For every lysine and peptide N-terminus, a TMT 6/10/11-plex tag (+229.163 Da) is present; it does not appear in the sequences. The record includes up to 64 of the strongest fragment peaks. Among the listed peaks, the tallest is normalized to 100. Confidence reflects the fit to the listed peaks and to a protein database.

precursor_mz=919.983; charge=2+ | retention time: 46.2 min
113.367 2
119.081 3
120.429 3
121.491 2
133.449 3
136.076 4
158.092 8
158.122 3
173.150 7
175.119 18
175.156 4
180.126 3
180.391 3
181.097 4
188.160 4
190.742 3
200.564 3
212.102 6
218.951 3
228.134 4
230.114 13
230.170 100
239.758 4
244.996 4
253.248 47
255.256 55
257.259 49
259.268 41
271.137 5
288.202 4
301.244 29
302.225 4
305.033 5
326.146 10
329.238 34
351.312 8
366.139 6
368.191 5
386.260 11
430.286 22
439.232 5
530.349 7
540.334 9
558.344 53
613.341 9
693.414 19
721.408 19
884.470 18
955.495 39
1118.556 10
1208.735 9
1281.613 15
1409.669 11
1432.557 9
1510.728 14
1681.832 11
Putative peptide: VTQYYPTSGPGGNLR (firm, 99%)
Theoretical neutral mass: 1837.9526 Da | Matched intensity: 60% | Bond coverage: 8 of 14 | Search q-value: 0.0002 | Organism: Pisum sativum | Precursor neutral mass: 1837.951 Da
Peaks accounted for: 136.08: imm Y; 158.09: y1-17; 175.12: y1; 212.10: int GPG; 228.13: int NL; 230.11: int TQ; 230.17: cleaved tag; 288.20: y2; 301.24: a1; 326.15: int PGGN; 329.24: b1; 430.29: b2; 439.23: int PGGNL; 530.35: a3; 540.33: b3-18; 558.34: b3; 613.34: y6; 693.41: a4; 721.41: b4; 884.47: b5; 955.50: y10; 1118.56: y11; 1281.61: y12; 1409.67: y13; 1510.73: y14

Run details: Species: Lathyrus oleraceus subsp. oleraceus. Yellow pea seeds were treated with radio frequency processing and the protein isolate was analysed by TMT-labelled global proteomics. Runs are fractions of two TMT plexes; the mixed conditions are labelled within each run. Sample details: material: seed protein isolate. Digest: trypsin. Recorded on Q Exactive.